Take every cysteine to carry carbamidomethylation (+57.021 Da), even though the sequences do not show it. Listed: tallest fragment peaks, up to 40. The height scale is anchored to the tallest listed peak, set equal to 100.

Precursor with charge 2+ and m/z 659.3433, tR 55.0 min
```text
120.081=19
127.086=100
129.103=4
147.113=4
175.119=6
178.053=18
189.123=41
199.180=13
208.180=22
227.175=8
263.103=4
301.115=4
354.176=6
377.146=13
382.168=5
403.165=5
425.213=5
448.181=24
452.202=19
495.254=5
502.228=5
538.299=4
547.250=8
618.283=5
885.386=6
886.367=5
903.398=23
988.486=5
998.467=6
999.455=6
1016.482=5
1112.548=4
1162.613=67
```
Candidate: FDNAVAGGNGLLLG
Estimated confidence: very strong, 99%
Mods: none; Calculated monoisotopic mass: 1316.6725 Da; Intensity explained: 37%; Organism: Amycolatopsis mediterranei; Precursor neutral mass: 1316.672 Da
Ions assigned:
  189.12 y2
  448.18 b4
  903.40 b10
  120.08 immonium F
  377.15 b3
  547.25 b5
  885.39 b10-H2O
  999.46 b11-NH3
  998.47 b11-H2O
  886.37 b10-NH3
  988.49 a11
  1016.48 b11
  618.28 b6
  1112.55 b12-NH3
  263.10 b2
  301.12 int DNA

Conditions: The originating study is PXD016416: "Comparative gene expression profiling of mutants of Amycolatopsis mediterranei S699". The biological source of the sample is Amycolatopsis mediterranei S699. Sample conditions: material: cells. Digestion protease: trypsin. These spectra were measured on Q Exactive.